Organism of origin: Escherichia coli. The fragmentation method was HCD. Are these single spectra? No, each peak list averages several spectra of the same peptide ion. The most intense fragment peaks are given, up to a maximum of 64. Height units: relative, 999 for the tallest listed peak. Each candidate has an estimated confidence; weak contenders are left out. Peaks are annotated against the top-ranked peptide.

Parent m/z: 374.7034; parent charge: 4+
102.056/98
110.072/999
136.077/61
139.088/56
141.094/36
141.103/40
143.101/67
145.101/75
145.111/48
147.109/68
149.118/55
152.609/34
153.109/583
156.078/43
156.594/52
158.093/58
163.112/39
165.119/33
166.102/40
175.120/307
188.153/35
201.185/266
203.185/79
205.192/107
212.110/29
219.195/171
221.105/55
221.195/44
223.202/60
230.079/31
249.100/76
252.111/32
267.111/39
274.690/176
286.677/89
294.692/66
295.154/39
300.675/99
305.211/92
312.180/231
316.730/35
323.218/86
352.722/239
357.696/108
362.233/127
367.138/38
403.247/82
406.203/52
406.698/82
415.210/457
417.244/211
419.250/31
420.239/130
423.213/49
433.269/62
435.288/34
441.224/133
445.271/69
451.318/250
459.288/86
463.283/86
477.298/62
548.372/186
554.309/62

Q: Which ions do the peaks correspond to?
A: imm E at 102.056, imm H at 110.072, y2++ at 156.594, y1-NH3 at 158.093, y1 at 175.120, y3-H2O++ at 212.110, ND internal at 230.079, EH-H2O internal at 249.100, HN internal at 252.111, EH internal at 267.111, y2-NH3 at 295.154, b3++ at 300.675, cleaved tag at 305.211, y2 at 312.180, b4++ at 357.696, b1 at 362.233, HND internal at 367.138, b5-H2O++ at 406.203, b5-NH3++ at 406.698, b5++ at 415.210, y3-H2O at 423.213, a2 at 435.288, y3 at 441.224, b2-H2O at 445.271, b2 at 463.283, y4 at 554.309

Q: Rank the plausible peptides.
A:
- [+304.2054]-GTHNDLLEHR, probability 99%